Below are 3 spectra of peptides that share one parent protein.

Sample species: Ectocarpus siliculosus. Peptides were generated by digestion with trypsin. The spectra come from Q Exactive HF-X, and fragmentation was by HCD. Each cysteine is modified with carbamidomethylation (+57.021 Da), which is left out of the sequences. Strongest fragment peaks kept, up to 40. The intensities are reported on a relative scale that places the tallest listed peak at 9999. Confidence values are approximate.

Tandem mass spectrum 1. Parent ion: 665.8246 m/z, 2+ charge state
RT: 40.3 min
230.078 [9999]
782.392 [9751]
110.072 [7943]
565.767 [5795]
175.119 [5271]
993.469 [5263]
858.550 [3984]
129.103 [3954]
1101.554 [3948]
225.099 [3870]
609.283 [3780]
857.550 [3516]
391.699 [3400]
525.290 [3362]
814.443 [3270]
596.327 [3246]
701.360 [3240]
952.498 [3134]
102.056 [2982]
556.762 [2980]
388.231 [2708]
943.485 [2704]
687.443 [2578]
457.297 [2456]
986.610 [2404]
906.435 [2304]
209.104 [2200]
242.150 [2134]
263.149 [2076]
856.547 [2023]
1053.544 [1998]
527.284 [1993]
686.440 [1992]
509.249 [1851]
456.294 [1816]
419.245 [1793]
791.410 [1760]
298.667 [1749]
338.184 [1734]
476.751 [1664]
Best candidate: ISHSDSVADMIR
Estimated confidence: very strong, 99%
Alternatives: none in contention
Fragment annotation:
175.12: y1 +R
419.25: y3 +MI
791.41: y7
906.44: y8 +D
993.47: y9 +S
565.77: y10++ +H
609.28: y11++ +S
338.18: b3 +ISH
556.76: y10-H2O++
110.07: immonium H
Likely also present: RQLESSLETGIGEAHAAAR/3 at m/z 666.01, with y4 388.23, y5 525.29, y6 596.33, b6 701.36, y8 782.39, b7 814.44, b8 943.49, y10 952.50, y11 1053.54, b10 1101.55

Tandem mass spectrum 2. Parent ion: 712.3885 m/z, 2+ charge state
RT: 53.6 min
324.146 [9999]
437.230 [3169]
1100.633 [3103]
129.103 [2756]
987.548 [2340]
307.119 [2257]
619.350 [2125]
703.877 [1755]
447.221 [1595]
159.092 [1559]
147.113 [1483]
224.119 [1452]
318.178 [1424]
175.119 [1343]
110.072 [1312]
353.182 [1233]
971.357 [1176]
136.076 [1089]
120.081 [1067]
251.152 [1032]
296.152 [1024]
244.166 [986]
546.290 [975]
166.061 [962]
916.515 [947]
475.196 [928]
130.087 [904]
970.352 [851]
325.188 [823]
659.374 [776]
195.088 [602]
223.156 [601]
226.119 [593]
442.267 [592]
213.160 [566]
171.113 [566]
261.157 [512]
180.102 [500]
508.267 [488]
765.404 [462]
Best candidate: WHLASAVLVEGNK
Estimated confidence: very strong, 99%
Alternatives: none in contention
Fragment annotation:
147.11: y1 +K
261.16: y2 +N
318.18: y3 +G
447.22: y4 +E
546.29: y5 +V
659.37: y6 +L
916.52: y9 +SAV
987.55: y10 +A
1100.63: y11 +L
619.35: y12++ +H
324.15: b2 +WH
437.23: b3 +L
508.27: b4 +A
765.40: b7 +SAV
129.10: y1-H2O
130.09: y1-NH3
296.15: a2
703.88: p-NH3++
171.11: AV internal
213.16: VL internal
223.16: HL-CO internal
251.15: HL internal
110.07: immonium H
159.09: immonium W

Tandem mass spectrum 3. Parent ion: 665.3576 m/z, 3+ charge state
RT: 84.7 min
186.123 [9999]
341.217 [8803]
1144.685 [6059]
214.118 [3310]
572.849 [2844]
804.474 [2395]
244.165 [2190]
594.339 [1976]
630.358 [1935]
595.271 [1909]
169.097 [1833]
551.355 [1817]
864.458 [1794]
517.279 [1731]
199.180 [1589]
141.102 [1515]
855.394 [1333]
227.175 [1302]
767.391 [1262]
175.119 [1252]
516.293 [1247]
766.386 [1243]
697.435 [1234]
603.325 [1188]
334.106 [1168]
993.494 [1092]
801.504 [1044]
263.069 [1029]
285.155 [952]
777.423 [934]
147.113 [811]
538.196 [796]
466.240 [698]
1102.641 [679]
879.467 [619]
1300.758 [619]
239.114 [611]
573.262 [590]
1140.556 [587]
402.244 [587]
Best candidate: NVADM(ox)FGVPFVHLPIPPK
Estimated confidence: very strong, 99%
Alternatives: none in contention
Fragment annotation:
147.11: y1 +K
244.17: y2 +P
341.22: y3 +P
551.36: y5 +PI
801.50: y7 +HL
1144.69: y10 +PFV
572.85: y10++
214.12: b2 +NV
285.16: b3 +A
186.12: a2
263.07: DM(ox) internal
334.11: ADM(ox) internal
594.34: PFVHL internal

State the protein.
ACT domain-containing protein (Esi_0019_0004, D8LH40).

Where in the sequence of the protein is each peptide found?
NVADMFGVPFVHLPIPPK (180-197), ISHSDSVADMIR (294-305), WHLASAVLVEGNK (321-333).

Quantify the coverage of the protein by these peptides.
Coverage 13% (43/339 residues).